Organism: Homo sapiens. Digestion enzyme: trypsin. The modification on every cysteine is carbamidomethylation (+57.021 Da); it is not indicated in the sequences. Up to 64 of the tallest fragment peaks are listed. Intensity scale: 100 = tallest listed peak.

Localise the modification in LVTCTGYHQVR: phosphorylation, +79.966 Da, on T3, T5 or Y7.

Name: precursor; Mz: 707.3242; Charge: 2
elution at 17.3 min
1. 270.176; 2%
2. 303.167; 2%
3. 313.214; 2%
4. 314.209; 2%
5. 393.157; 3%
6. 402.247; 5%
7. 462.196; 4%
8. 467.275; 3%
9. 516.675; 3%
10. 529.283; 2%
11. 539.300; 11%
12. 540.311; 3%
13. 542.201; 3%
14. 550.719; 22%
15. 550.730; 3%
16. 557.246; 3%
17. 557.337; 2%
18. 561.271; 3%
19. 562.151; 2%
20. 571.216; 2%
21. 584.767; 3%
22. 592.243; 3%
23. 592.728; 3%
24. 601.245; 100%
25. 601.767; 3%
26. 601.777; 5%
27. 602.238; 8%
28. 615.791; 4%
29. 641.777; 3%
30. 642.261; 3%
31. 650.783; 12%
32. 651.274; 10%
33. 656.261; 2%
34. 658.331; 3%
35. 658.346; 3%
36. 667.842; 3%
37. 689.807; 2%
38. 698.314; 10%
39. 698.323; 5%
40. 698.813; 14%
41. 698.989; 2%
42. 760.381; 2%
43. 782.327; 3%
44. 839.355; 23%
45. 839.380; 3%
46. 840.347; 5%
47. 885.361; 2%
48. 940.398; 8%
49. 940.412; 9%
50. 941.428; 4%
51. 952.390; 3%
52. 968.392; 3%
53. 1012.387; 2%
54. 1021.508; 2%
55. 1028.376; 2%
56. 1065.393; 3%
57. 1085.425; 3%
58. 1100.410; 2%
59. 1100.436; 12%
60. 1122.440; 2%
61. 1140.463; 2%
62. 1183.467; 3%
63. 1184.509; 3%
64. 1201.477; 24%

Y7 is the site: LVTCTGY[Phospho]HQVR. The modification must be on Y7, not on T5, to fit y5 at 782.327 and y6 at 839.355. y8++ at 550.719, y6 at 839.355 and y8 at 1100.436 can be explained by Y7 but not by T3.

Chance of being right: 99%
Peak labels: 314.209 b3, 402.247 y3, 462.196 y7-NH3++, 539.300 y4, 542.201 y8-NH3++, 550.719 y8++, 592.243 y9-H2O++, 592.728 y9-NH3++, 601.245 y9++, 641.777 y10-H2O++, 642.261 y10-NH3++, 650.783 y10++, 658.331 precursor-H3PO4++, 698.314 precursor-H2O++, 698.813 precursor-NH3++, 782.327 y5, 839.355 y6, 940.398 y7, 1012.387 b8, 1100.436 y8, 1122.440 b9-H2O, 1140.463 b9, 1183.467 y9-H2O, 1201.477 y9